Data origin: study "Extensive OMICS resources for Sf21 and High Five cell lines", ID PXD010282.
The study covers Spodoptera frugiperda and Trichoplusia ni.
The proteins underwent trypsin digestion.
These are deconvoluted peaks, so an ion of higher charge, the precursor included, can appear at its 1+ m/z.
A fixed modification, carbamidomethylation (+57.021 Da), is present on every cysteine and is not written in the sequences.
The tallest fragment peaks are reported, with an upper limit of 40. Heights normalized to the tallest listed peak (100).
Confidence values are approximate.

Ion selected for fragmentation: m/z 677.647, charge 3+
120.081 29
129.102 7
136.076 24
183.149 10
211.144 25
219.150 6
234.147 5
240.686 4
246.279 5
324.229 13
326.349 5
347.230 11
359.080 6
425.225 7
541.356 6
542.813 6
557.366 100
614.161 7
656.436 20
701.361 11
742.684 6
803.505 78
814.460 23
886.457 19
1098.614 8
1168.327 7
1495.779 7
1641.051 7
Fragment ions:
234.147 y2
347.230 y3
557.366 y5
656.436 y6
803.505 y7
129.102 y1-H2O
183.149 internal PI-CO
211.144 internal PI
324.229 internal PII
120.081 Imm-F
136.076 Imm-Y
Best hit: DGMDDDSYESIFVPIISK - 90%
Mods: none
Explained intensity: 70%
Neutral mass: 2029.919 Da
Residues whose order the peaks leave open: D1-I11, P14-I15, S17-K18